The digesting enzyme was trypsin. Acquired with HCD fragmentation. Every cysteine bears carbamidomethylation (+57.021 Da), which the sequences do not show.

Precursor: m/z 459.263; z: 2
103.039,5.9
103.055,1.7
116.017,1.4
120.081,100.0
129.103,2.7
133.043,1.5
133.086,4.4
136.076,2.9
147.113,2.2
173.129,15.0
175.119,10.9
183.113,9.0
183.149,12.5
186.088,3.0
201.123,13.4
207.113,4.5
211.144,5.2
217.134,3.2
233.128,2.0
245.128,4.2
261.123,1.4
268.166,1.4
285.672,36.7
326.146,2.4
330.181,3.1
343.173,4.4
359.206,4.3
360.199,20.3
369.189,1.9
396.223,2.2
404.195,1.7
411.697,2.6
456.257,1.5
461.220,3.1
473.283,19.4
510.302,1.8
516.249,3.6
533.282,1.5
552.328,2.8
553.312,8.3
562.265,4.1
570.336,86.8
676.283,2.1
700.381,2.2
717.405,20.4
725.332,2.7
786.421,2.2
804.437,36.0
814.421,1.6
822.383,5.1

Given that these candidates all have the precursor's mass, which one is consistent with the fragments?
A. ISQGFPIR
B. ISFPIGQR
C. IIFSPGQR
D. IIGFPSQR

Best fit: B

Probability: 0.99
Annotated peaks: 120.081 is immonium F | 173.129 is a2 | 175.119 is y1 | 183.113 is b2-H2O | 183.149 is int(PI-CO) | 186.088 is int(GQ) | 201.123 is b2 | 211.144 is int(PI) | 217.134 is int(FP-CO) | 245.128 is int(FP) | 268.166 is int(PIG) | 285.672 is y5^2 | 330.181 is b3-H2O | 343.173 is y3-NH3 | 359.206 is y6^2 | 360.199 is y3 | 396.223 is int(PIGQ) | 456.257 is y4-NH3 | 473.283 is y4 | 553.312 is y5-NH3 | 570.336 is y5 | 700.381 is y6-NH3 | 717.405 is y6 | 786.421 is y7-H2O | 804.437 is y7